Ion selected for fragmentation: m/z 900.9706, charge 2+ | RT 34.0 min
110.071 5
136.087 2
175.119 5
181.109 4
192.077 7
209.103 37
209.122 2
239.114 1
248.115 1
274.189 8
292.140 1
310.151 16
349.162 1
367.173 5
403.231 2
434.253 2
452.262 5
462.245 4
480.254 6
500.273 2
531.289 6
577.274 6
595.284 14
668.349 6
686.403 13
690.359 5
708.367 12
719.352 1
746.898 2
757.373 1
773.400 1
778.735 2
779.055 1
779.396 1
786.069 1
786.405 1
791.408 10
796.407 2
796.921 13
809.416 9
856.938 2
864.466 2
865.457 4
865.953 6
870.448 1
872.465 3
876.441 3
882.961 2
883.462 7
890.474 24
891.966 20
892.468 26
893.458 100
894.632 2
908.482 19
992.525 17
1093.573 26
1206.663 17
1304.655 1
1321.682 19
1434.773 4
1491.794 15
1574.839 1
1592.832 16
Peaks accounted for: 110.071 -> imm. H; 175.119 -> y1; 181.109 -> a2; 209.103 -> b2; 239.114 -> HT internal; 274.189 -> y2; 292.140 -> b3-H2O; 310.151 -> b3; 349.162 -> b4-H2O; 367.173 -> b4; 403.231 -> y3; 452.262 -> a5; 462.245 -> b5-H2O; 480.254 -> b5; 531.289 -> y4; 577.274 -> b6-H2O; 595.284 -> b6; 668.349 -> y5; 690.359 -> b7-H2O; 708.367 -> b7; 719.352 -> PQHQEV internal; 791.408 -> b8-H2O; 796.407 -> y6; 796.921 -> y14++; 809.416 -> b8; 856.938 -> y15-NH3++; 865.457 -> y15++; 865.953 -> y15++ M+1; 876.441 -> y7-NH3; 890.474 -> b9-H2O; 891.966 -> precursor-H2O++; 892.468 -> precursor-NH3++; 893.458 -> y7; 908.482 -> b9; 992.525 -> y8; 1093.573 -> y9; 1206.663 -> y10; 1304.655 -> y11-NH3; 1321.682 -> y11; 1434.773 -> y12; 1491.794 -> y13; 1574.839 -> y14-H2O; 1592.832 -> y14
Ranked matches:
- AHTGLDLTVPQHQEVR, very high, 99%
Modifications: none; Precursor error: -0.7 ppm; Share of listed intensity explained: 90%; Source protein: HCLS1-binding protein 3 (HS1BP3, Q53T59); Protein's organism: Homo sapiens; Measured neutral mass: 1799.927 Da

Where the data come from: The sample was sourced from Homo sapiens. The data were collected using HCD fragmentation.